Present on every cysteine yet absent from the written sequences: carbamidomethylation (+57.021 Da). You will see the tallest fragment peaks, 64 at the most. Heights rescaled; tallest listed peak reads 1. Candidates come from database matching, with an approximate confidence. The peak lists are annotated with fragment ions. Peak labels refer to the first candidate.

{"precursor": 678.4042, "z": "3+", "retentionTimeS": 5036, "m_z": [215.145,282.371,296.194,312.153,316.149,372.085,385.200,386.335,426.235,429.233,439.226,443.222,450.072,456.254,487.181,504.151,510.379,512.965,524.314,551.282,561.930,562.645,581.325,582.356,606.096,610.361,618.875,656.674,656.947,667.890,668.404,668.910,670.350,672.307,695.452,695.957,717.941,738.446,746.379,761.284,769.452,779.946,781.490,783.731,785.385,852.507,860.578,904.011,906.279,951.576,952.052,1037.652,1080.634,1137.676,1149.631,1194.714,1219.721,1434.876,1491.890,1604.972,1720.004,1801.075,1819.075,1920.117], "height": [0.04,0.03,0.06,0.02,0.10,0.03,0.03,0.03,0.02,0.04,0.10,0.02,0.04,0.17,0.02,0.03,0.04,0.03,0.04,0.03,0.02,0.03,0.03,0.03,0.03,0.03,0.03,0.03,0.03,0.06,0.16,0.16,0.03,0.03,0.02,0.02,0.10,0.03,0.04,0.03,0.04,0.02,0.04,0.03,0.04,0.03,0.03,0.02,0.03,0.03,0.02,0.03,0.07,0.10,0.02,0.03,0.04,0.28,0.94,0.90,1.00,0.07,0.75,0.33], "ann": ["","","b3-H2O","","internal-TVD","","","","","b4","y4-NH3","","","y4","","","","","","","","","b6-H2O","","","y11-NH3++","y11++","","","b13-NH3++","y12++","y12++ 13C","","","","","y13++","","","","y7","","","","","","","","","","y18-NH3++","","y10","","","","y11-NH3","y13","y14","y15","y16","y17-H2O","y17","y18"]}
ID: LTVDLGVVRPTLSLLPPSR
Assignment confidence: 99%
PTMs: none; Theoretical neutral mass: 2032.2045 Da; Precursor mass error: -6.7 ppm; Explained intensity: 81%; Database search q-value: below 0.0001

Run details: Peptides were generated by digestion with trypsin. Mass spectrometer used: timsTOF Pro.